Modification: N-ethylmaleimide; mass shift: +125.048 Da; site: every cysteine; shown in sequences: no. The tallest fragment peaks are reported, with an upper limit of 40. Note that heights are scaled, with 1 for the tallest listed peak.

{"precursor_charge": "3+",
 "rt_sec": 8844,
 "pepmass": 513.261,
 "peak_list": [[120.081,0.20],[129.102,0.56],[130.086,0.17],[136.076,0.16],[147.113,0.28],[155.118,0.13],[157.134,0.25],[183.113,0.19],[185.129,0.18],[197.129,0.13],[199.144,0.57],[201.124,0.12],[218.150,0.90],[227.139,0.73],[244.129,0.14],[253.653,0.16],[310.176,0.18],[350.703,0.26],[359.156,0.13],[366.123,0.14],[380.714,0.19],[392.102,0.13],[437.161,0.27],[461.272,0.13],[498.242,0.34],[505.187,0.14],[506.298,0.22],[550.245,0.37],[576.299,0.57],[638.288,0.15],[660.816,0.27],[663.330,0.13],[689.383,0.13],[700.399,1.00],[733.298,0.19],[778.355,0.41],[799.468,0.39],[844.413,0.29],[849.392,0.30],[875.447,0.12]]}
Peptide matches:
#1 CHALLDAIDKDAK: near certain
Formula: C66H108N18O22S; Matched intensity: 46%; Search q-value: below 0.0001; Measured neutral mass: 1536.761 Da; Residues the ladder does not order: C1-H2, K10-D11
Peaks accounted for: 147.113 (y1 +K), 218.150 (y2 +A), 461.272 (y4 +KD), 576.299 (y5 +D), 689.383 (y6 +I), 380.714 (y7++ +A), 875.447 (y8 +D), 366.123 (b2 +CH), 437.161 (b3 +A), 550.245 (b4 +L), 663.330 (b5 +L), 778.355 (b6 +D), 849.392 (b7 +A), 660.816 (b11++), 129.102 (y1-H2O), 130.086 (y1-NH3), 201.124 (y2-NH3), 359.156 (int. DKD)

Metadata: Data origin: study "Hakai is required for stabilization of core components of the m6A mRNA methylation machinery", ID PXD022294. The sample is from Drosophila melanogaster. Conditions of this sample: strain: S2R+; material: cells; genotype: control knockdown (lacZ dsRNA). Proteins were cut into peptides with trypsin. Spectra from Q Exactive Plus, fragmentation method HCD.